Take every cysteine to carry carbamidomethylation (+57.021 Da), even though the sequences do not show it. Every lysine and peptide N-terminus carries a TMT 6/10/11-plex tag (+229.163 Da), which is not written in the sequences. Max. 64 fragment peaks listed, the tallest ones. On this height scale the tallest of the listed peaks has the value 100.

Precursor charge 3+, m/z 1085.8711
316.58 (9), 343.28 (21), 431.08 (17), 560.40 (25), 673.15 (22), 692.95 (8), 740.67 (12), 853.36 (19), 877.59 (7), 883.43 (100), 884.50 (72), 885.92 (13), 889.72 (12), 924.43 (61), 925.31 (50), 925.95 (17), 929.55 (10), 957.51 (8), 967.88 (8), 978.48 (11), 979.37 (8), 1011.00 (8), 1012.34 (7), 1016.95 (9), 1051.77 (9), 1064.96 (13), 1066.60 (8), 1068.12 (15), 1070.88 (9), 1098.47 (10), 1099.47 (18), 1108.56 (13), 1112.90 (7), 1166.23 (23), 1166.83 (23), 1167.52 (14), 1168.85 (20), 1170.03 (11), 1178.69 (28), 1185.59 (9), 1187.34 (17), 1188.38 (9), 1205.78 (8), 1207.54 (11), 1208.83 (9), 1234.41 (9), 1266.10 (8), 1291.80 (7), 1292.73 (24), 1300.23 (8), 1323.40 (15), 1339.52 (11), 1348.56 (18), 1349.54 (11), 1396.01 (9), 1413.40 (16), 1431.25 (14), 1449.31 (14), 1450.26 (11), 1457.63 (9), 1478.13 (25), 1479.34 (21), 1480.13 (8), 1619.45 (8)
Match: LPPSTQAPSVN[Deamidated]GVCTDTDSSQPLLEQQR - high, 90%
Modifications: deamidation on N11
Error: -0.4 ppm
Explained intensity: 50%
Cleavages seen: 15 of 27
Source protein: Spectrin beta chain (Sptbn2, Q68FG2)
Protein positions: 2130-2157
Species: Mus musculus
Neutral mass: 3254.591 Da
Order not shown by the fragments: P2-T5, P8-S9, G12-V13, C14-T17, S20-Q21, P22-L23, Q26-R28
Peaks accounted for: 343.28 b(1), 431.08 y(3), 560.40 y(4), 673.15 y(5), 853.36 b(6), 883.43 y(7), 884.50 y(7)+i, 889.72 y(15)(2+), 924.43 b(7), 967.88 y(17)(2+), 978.48 b(17)(2+), 1098.47 y(9), 1108.56 b(9), 1166.83 y(21)(2+), 1167.52 y(10)-H2O, 1185.59 y(10), 1187.34 b(21)(2+), 1207.54 b(10), 1266.10 y(23)(2+), 1291.80 b(23)(2+), 1339.52 b(24)-H2O(2+), 1348.56 b(24)(2+), 1413.40 b(25)(2+), 1457.63 y(27)(2+)

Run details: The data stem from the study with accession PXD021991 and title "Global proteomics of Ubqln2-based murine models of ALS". The study's record names Homo sapiens and Mus musculus. Conditions of this sample: material: hippocampus; tmt channels: Ubqln2 knockout and wild type littermates mixed; method: TMT10-plex SPS-MS3, Orbitrap Fusion; fraction: 12. Peptides were generated by digestion with trypsin. Fragment ions were generated by CID. Expect fragment mass errors of up to 0.5 m/z.